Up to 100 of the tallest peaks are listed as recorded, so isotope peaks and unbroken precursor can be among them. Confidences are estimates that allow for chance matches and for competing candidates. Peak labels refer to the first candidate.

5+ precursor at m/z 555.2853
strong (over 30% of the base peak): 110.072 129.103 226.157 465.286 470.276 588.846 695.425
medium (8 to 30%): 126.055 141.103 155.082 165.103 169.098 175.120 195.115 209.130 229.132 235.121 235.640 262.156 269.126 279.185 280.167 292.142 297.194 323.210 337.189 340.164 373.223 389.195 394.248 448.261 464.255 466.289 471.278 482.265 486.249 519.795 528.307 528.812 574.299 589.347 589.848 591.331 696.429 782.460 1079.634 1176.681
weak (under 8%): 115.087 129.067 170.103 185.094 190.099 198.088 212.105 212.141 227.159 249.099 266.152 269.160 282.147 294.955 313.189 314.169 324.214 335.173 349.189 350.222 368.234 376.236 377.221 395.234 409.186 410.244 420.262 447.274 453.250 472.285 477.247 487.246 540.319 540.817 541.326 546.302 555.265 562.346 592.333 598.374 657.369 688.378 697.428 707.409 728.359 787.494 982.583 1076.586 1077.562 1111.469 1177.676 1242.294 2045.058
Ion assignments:
m/z 175.120: y1
m/z 373.223: y3
m/z 470.276: y4
m/z 235.640: y4++
m/z 598.374: y5
m/z 695.425: y6
m/z 782.460: y7
m/z 982.583: y9
m/z 1079.634: y10
m/z 540.319: y10++
m/z 1176.681: y11
m/z 588.846: y11++
m/z 657.369: y12++
m/z 195.115: b2
m/z 349.189: b4
m/z 486.249: b5
m/z 453.250: y4-NH3
m/z 212.105: internal PGG
m/z 282.147: internal PPS
m/z 292.142: internal PGH
m/z 313.189: internal SPK
m/z 323.210: internal PKP
m/z 340.164: internal PGGQ
m/z 389.195: internal PPGH
m/z 395.234: internal PPSL
m/z 410.244: internal SPKP
m/z 420.262: internal PKPP
m/z 482.265: internal PPSLS
m/z 110.072: imm. H
m/z 324.214: internal PKP M+1
m/z 471.278: y4 M+1
m/z 472.285: y4 M+2
m/z 589.347: y11++ M+1
m/z 589.848: y11++ M+2
m/z 696.429: y6 M+1
m/z 697.428: y6 M+2
m/z 1177.676: y11 M+1
ID: PPPGHPGGQSSSGTSQHPPSLSPKPPTR
Certainty: 90%
Modifications: none
Theoretical neutral mass: 2771.3739 Da
Error: +5.8 ppm
Bonds covered: 13 of 27
Protein's organism: Homo sapiens
Precursor neutral mass: 2771.390 Da

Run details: Organism(s): Homo sapiens. The fragmentation method was HCD.